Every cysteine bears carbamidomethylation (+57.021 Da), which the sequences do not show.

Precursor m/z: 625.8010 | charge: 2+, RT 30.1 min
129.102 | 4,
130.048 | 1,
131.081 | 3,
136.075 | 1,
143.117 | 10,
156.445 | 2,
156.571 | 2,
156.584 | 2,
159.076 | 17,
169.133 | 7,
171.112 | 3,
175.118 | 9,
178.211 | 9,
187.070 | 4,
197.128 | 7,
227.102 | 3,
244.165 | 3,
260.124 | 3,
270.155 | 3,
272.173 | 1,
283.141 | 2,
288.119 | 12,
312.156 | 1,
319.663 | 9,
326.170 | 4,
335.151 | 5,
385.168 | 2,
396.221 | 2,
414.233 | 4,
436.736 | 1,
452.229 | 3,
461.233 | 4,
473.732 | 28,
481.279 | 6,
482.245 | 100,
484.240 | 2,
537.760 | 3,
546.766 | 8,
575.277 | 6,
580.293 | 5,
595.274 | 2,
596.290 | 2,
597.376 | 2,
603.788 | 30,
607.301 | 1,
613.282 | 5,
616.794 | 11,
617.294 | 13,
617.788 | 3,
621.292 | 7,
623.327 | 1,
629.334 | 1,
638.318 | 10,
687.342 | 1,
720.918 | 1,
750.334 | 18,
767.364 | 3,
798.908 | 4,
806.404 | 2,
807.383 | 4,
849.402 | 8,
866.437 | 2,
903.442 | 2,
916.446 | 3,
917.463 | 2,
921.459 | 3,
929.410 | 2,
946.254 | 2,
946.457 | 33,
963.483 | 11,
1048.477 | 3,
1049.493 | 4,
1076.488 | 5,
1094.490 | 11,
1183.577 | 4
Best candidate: TGEPVEFRCR
Estimated probability: 99%
Theoretical neutral mass: 1249.5874 Da
Mass error: +0.1 ppm
Intensity explained: 68%
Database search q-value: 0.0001
Taxon: Macaca mulatta
Identified fragments: a2 131.081; b2 159.076; int(PV-CO) 169.133; y1 175.118; int(GE) 187.070; int(PV) 197.128; int(EP) 227.102; a3 260.124; b3 288.119; int(EPV) 326.170; y2 335.151; b4 385.168; y7-NH3++ 473.732; y7++ 482.245; b5 484.240; y8-H2O++ 537.760; y8++ 546.766; y9++ 575.277; b6-H2O 595.274; b6 613.282; prec-H2O++ 616.794; prec-NH3++ 617.294; y4-NH3 621.292; y4 638.318; y5-NH3 750.334; y5 767.364; y6-NH3 849.402; y6 866.437; b8 916.446; y7-NH3 946.457; y7 963.483; b9 1076.488

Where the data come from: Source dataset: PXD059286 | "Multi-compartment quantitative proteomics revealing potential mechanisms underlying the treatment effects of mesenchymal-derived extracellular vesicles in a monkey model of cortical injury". Organism of origin: Macaca mulatta. Recorded for this sample: material: depleted plasma; health: cortical injury of primary motor cortex; time: 14 days after injury (before second infusion). The proteins underwent trypsin digestion. Peptides were fragmented with HCD and the spectra were recorded on Orbitrap Fusion Lumos.